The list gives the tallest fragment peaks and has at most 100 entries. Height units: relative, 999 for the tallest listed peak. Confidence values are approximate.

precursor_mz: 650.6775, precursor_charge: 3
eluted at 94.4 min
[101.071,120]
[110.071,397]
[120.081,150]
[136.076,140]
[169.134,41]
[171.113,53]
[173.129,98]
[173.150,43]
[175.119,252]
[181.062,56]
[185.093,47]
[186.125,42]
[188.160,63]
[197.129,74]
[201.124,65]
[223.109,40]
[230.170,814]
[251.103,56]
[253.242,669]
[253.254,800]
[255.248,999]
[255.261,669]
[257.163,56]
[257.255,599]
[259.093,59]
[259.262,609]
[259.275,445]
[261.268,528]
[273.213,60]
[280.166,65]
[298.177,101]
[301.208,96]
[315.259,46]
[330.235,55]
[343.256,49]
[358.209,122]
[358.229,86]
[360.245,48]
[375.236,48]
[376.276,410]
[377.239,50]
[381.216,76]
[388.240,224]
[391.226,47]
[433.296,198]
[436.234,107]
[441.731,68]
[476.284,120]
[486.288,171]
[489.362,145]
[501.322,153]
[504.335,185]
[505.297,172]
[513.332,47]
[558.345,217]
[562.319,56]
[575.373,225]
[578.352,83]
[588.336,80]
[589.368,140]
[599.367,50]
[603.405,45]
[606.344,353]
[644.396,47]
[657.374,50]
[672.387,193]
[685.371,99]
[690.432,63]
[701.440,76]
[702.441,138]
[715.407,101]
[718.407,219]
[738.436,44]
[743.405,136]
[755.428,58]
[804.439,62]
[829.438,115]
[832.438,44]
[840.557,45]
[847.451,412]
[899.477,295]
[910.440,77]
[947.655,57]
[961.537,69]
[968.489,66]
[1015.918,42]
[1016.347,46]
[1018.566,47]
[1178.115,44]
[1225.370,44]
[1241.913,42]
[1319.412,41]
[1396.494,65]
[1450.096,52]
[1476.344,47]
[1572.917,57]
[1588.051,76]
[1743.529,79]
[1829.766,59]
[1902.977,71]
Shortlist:
#1 [TMT6plex]-ASIGNM[Oxidation]NGIEEITTVR - 0.99
Mods: a TMT 6/10/11-plex tag on the N-terminus and oxidation on M6; Chemical formula: C78[13C]4H141N22[15N]O29S; Bonds covered: 11 of 15; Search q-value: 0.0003; Protein: VWFD domain-containing protein (MGAL_10B092382A, A0A8B6HNF8); Order not fixed by the main ion series: M6-I9, T14-V15
Labelled peaks:
y1 +R 175.12
y3 +TV 375.24
y4 +T 476.28
y5 +I 589.37
y6 +E 718.41
y7 +E 847.45
b1 +[TMT6plex]-A 301.21
b2 +S 388.24
b3 +I 501.32
b4 +G 558.35
b5 +N 672.39
y2-NH3 257.16
y3-NH3 358.21
y7-H2O 829.44
b6-CH4SO 755.43
a1 273.21
a2 360.25
a5 644.40
tag ion 230.17
Likely interfering peptide: [TMT6plex]-FQTHQIDDYAAGK[TMT6plex] [z=3] - y1 376.28, y2 433.30, y3 504.34, b2 505.30, y4 575.37, b3 606.34, y5 738.44, b4 743.41, y7 968.49

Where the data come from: Sample from Mytilus galloprovincialis. The sample: material: oocytes; multiplexed conditions: seawater control, DMSO 1.5 M, ethylene glycol 1.5 M, each cryoprotectant with flash freezing or monitored slow freezing; fraction: 4. For digestion, trypsin was used. What were the spectra measured on? LTQ Orbitrap Elite.